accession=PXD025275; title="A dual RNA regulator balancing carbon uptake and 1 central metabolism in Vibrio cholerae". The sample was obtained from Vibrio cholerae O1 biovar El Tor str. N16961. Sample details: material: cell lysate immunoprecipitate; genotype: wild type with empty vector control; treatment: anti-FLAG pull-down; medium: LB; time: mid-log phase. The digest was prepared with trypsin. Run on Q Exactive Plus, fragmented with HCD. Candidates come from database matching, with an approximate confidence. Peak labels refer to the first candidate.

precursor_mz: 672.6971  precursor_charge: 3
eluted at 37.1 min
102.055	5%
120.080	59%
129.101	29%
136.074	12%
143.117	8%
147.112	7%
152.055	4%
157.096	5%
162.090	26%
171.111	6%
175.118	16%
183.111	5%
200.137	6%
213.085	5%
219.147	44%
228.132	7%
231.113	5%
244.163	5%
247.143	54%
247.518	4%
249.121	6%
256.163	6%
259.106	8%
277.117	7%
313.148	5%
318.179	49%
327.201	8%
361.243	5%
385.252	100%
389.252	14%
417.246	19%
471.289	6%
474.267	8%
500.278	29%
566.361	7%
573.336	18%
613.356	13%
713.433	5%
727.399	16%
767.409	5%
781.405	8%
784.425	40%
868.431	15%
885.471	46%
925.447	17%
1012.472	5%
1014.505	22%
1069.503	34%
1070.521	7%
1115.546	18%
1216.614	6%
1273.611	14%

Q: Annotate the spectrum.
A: 175.118 [y1], 385.252 [y3], 500.278 [y4], 613.356 [y5], 727.399 [y6], 784.425 [y7], 885.471 [y8], 1014.505 [y9], 1216.614 [y11], 247.143 [b2], 318.179 [b3], 417.246 [b4], 573.336 [b6], 219.147 [a2], 389.252 [a4], 129.101 [int VG-CO], 143.117 [int AV-CO], 157.096 [int VG], 171.111 [int AV], 200.137 [int NI-CO], 213.085 [int DP], 228.132 [int NI], 256.163 [int VVG], 327.201 [int AVVG], 102.055 [E immonium], 120.080 [F immonium]

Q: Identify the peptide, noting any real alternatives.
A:
#1 VFAVVGVAGTTETGNIDPLR [0.99]

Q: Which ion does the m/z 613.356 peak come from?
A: Peak at m/z 613.356, assigned y5: the last 5 residues (IDPLR), charge 1+.

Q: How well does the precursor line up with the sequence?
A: Expected m/z 672.6969; deviation +0.4 ppm.